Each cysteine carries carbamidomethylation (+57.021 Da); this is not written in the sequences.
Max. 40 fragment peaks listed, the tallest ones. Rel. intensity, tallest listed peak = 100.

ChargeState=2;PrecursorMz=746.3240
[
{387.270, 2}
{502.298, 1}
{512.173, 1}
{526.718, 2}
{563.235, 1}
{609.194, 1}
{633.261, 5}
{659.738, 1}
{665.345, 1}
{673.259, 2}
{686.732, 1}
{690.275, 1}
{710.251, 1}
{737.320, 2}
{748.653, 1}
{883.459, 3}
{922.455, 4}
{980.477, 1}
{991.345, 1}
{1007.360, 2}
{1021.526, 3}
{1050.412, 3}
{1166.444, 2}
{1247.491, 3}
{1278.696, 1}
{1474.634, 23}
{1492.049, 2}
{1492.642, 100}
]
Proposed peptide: INVDNAFYDIVR with an iron(III) ion in place of three protons (+52.911 Da); the site is not settled
Confidence: uncertain
Alternatives: -
Neutral mass: 1490.633 Da
Marked peaks:
[
{387.270, 2} = y3
{502.298, 1} = y4
{512.173, 1} = unassigned
{526.718, 2} = unassigned
{563.235, 1} = unassigned
{609.194, 1} = b5
{633.261, 5} = unassigned
{659.738, 1} = unassigned
{665.345, 1} = unassigned
{673.259, 2} = unassigned
{686.732, 1} = unassigned
{690.275, 1} = unassigned
{710.251, 1} = unassigned
{737.320, 2} = p-H2O^2
{748.653, 1} = unassigned
{883.459, 3} = y7
{922.455, 4} = unassigned
{980.477, 1} = y8-NH3
{991.345, 1} = unassigned
{1007.360, 2} = unassigned
{1021.526, 3} = unassigned
{1050.412, 3} = unassigned
{1166.444, 2} = unassigned
{1247.491, 3} = y10-NH3
{1278.696, 1} = unassigned
{1474.634, 23} = unassigned
{1492.049, 2} = unassigned
{1492.642, 100} = unassigned
]

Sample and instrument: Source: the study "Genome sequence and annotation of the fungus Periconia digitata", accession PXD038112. Derived from Periconia digitata. Proteomic data were generated to support genome annotation of the fungus Periconia digitata, grown in several liquid media. Mycelium proteins were extracted sequentially with different buffers and analysed by LC-MS/MS. Recorded for this sample: strain: Y3 (CNCM I-4278); material: mycelium. Digestion was done with trypsin. The measurements were made on timsTOF Pro.